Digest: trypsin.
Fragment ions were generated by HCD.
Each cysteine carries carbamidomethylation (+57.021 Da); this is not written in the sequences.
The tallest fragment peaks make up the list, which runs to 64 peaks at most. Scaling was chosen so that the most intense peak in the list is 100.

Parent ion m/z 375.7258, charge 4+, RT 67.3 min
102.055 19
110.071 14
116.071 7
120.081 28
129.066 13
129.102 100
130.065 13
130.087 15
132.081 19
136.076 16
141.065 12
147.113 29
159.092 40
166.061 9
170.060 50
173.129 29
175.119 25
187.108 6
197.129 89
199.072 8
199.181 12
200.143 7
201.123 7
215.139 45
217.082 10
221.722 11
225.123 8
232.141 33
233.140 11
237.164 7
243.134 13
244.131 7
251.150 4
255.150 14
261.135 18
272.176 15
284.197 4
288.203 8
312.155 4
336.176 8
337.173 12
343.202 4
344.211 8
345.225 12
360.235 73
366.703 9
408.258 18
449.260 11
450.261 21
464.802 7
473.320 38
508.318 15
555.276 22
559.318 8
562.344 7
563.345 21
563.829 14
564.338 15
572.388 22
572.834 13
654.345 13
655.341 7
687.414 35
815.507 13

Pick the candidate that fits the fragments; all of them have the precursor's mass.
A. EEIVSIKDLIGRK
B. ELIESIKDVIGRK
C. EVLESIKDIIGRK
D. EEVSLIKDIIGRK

(B)
Matched b and y ions stand at 4 for A, 13 for B, 4 for C and 4 for D.

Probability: 0.99
Annotated peaks:
102.055,a1
129.102,y1-18
130.087,y1-17
147.113,y1
215.139,a2
225.123,b2-18
237.164,y4^2
243.134,b2
344.211,y6^2
360.235,y3
408.258,y7^2
464.802,y8^2
473.320,y4
508.318,y9^2
563.829,y10-18^2
572.388,y5
572.834,y10^2
687.414,y6
815.507,y7